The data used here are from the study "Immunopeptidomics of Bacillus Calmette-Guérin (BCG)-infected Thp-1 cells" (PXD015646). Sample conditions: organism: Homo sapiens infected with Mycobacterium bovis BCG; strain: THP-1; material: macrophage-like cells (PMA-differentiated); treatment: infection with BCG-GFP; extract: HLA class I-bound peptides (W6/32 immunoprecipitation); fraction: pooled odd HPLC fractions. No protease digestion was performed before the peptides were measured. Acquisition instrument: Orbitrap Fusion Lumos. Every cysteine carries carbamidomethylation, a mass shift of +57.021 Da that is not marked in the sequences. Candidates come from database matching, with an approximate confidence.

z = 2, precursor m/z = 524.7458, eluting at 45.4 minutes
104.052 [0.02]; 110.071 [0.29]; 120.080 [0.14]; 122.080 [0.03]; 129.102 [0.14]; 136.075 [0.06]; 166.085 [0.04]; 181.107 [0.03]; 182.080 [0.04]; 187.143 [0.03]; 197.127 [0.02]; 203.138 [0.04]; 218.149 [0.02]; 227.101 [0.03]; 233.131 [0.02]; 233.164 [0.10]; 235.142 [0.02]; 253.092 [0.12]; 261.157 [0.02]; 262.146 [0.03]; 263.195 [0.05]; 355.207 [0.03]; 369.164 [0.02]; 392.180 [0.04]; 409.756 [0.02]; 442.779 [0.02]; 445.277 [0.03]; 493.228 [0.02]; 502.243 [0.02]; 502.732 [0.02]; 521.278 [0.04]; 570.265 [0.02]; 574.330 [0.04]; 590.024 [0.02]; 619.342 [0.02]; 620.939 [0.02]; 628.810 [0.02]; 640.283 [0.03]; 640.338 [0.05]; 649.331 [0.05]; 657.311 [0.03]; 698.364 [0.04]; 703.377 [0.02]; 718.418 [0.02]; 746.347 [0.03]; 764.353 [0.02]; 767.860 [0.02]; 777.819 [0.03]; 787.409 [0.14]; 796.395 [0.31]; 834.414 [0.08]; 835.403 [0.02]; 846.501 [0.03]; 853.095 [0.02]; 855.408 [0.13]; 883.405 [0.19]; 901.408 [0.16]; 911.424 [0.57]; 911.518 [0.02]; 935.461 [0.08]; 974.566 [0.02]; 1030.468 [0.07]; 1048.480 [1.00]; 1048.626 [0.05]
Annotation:
mz,ion
166.085,y(1)+
392.180,y(3)+
493.228,y(4)+
649.331,y(5)+
796.395,y(6)+
911.424,y(7)+
253.092,b(2)+
657.311,b(5)+
883.405,b(7)+
640.283,b(5)-NH3+
855.408,a(7)+
1048.480,parent+
355.207,internal-RTP
110.071,imm(H)
120.080,imm(F)
Leading candidate: HDFRTPEF (99%)
Modifications: none | Molecular formula: C48H65N13O14 | Monoisotopic mass: 1047.4774 Da | Share of listed intensity explained: 61% | Cleavages seen: 6 of 7 | From protein: Anoctamin-6 (ANO6, Q4KMQ2) | Residues: 43-50 | Residues whose order the peaks leave open: P6-E7